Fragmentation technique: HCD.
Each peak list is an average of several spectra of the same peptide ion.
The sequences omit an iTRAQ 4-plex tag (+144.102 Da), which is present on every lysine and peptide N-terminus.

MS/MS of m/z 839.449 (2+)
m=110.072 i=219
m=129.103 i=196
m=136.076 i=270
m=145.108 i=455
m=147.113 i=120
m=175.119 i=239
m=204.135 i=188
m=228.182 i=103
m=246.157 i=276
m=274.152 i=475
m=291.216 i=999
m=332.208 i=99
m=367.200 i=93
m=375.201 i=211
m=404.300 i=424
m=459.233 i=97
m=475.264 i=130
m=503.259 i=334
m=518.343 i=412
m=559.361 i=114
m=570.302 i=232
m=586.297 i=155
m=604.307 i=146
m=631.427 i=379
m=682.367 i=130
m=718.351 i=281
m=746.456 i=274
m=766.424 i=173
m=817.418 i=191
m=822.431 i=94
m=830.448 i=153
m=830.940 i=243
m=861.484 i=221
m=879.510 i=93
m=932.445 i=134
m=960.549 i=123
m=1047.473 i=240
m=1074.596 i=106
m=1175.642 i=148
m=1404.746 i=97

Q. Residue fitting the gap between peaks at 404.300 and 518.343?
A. Taking the difference yields 114.043, in agreement with asparagine (N), residue mass 114.043.

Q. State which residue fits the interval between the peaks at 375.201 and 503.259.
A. The separation is 128.058, consistent with glutamine (Q) at residue mass 128.059.

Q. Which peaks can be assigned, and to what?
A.
291.216 → y1+ +K
404.300 → y2+ +I
518.343 → y3+ +N
631.427 → y4+ +I
746.456 → y5+ +D
861.484 → y6+ +D
960.549 → y7+ +V
1074.596 → y8+ +N
1175.642 → y9+ +T
1404.746 → y11+ +TQ
274.152 → b1+ +E
375.201 → b2+ +T
503.259 → b3+ +Q
604.307 → b4+ +T
718.351 → b5+ +N
817.418 → b6+ +V
932.445 → b7+ +D
1047.473 → b8+ +D
586.297 → b4-H2O+
246.157 → a1+
475.264 → a3+
830.448 → p-H2O++
830.940 → p-NH3++
145.108 → cleaved tag

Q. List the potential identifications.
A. ETQTNVDDINIK 99%

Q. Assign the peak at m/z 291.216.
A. That peak, m/z 291.216, is y1+: the last residue (K), charge 1+.